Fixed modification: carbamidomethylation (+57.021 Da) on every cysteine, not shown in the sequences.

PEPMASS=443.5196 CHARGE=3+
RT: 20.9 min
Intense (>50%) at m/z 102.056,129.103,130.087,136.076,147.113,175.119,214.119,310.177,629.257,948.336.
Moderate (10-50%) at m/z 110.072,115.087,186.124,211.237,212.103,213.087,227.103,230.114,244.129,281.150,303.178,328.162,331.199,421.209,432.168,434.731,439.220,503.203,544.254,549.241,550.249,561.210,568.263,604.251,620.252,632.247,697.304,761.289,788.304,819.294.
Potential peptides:
  ACRDQ[Deamidated]EEEYK | almost certain, 99%
Modifications: deamidation on Q5
Cleavages seen: 8 of 9
From protein: Keratin, type II cytoskeletal 78 (KRT78, Q8N1N4)
Taxon: Homo sapiens
Observed mass: 1327.537 Da
Annotated peaks:
  102.056 Imm-E
  129.103 y_1-H2O
  130.087 y_1-NH3
  136.076 Imm-Y
  147.113 y_1
  310.177 y_2
  421.209 y_3-H2O
  432.168 CRD internal
  439.220 y_3
  503.203 b_4
  549.241 y_8 2+
  550.249 y_4-H2O
  561.210 CRDQ[Deamidated] internal
  568.263 y_4
  604.251 a_5
  620.252 y_9-H2O 2+
  629.257 y_9 2+
  632.247 b_5
  697.304 y_5
  761.289 b_6

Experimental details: The biological source of the sample is Homo sapiens. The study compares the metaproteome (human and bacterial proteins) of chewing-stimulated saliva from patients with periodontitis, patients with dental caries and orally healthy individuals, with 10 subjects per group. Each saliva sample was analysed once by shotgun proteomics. Sample conditions: material: stimulated saliva; extract: LysC and trypsin digest; method: nano-LC C18 reversed phase, Q Exactive HF, top12 DDA HCD. Protease for the digest: trypsin. Fragmentation was carried out by HCD.